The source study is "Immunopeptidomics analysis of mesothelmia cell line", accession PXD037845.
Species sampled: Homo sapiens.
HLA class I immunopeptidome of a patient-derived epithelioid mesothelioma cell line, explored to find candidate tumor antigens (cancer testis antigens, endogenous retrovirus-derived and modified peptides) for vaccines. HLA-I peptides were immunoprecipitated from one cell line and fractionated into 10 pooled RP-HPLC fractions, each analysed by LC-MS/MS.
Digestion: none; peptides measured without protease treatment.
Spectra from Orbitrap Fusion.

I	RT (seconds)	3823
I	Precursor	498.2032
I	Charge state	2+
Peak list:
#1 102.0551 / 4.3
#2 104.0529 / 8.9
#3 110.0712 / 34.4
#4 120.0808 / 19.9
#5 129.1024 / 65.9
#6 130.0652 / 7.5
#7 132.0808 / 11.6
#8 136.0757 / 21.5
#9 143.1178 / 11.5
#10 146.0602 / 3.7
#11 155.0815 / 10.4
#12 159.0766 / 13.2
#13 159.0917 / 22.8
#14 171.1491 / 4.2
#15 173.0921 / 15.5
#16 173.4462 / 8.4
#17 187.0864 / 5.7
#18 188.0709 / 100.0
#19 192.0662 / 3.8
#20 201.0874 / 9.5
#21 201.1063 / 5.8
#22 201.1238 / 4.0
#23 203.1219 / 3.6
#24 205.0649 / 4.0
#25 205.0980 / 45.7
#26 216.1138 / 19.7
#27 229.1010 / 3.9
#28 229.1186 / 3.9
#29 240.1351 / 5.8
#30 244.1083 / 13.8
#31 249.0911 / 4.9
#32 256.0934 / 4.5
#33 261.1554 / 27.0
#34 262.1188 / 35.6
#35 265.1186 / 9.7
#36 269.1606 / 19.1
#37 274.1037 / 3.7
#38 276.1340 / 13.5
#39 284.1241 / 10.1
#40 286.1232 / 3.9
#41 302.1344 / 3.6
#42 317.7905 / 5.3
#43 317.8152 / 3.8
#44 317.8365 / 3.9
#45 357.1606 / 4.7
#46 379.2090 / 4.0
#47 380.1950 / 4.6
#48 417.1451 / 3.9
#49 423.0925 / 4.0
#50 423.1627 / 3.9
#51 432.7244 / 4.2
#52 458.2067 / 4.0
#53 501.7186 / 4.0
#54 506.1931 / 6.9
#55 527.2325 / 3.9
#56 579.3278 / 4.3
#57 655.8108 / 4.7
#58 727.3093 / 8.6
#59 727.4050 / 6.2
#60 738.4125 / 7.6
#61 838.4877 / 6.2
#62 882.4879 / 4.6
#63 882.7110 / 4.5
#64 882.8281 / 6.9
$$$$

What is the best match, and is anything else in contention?
  AETM(+15.99)GPMGW (prob. 95%)

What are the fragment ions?
102.0551 Imm-E | 104.0529 Imm-M | 159.0917 Imm-W | 173.0921 a_2 | 187.0864 y_1-H2O | 201.0874 b_2 | 205.0980 y_1 | 244.1083 y_2-H2O | 262.1188 y_2 | 284.1241 b_3-H2O | 286.1232 internal GPM | 302.1344 b_3 | 506.1931 b_5 | 727.3093 b_8-CH4SO

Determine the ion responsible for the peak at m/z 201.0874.
The ion b_2 accounts for m/z 201.0874: the first 2 residues (AE), charge 1+.

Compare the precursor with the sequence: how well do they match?
Since the calculated m/z is 498.2017, the error works out to +3.0 ppm.

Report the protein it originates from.
Protein POLR1D, isoform 2 (POLR1D, P0DPB5), residues 26 to 34.

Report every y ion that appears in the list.
y1 and y2.